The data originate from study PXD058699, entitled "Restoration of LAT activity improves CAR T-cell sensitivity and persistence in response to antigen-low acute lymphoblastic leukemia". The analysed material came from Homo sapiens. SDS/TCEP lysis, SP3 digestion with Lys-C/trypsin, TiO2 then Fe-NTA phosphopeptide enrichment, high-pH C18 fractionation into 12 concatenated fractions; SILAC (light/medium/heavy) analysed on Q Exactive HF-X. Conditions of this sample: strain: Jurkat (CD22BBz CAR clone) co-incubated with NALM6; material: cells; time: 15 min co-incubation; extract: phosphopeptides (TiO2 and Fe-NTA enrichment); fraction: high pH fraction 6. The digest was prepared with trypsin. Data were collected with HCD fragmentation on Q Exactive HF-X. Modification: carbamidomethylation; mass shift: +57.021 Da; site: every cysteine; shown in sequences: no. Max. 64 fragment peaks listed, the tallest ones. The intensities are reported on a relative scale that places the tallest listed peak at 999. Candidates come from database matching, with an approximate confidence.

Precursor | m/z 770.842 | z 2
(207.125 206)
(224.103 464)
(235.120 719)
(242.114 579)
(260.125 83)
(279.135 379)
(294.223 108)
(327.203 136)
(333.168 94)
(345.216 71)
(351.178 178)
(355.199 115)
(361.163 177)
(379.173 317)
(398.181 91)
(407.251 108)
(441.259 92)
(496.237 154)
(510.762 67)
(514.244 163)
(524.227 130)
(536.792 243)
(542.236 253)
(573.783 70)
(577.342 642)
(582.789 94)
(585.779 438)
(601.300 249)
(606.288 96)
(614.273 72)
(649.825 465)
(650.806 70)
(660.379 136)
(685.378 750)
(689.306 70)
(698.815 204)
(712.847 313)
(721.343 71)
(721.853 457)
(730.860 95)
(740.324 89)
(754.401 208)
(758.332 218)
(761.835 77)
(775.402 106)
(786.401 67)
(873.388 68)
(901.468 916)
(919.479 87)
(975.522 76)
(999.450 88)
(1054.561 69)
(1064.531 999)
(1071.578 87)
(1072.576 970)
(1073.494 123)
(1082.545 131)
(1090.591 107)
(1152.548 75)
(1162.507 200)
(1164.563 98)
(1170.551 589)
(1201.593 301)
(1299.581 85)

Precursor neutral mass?
1539.669 Da, obtained as 2 × (m/z − 1.00728).

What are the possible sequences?
GSPHYFS[+79.9663]PFR[+6.0201]PY, 0.99

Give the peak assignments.
279.14	y2
441.26	y3
685.38	y5
999.45	y7
1162.51	y8
698.82	y10^2
242.11	b3
379.17	b4
542.24	b5
689.31	b6
754.40	y6-H3PO4
901.47	y7-H3PO4
1064.53	y8-H3PO4
1201.59	y9-H3PO4
601.30	y9-H3PO4^2
649.83	y10-H3PO4^2
224.10	b3-H2O
361.16	b4-H2O
524.23	b5-H2O
758.33	b7-H3PO4
1164.56	b10-H3PO4
582.79	b10-H3PO4^2
351.18	a4
514.24	a5
721.85	parent-H3PO4^2
761.84	parent-H2O^2
207.13	internal PH-CO
235.12	internal PH
398.18	internal PHY
407.25	internal PFR[+6.0201]

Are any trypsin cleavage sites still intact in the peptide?
Missed cleavages: none.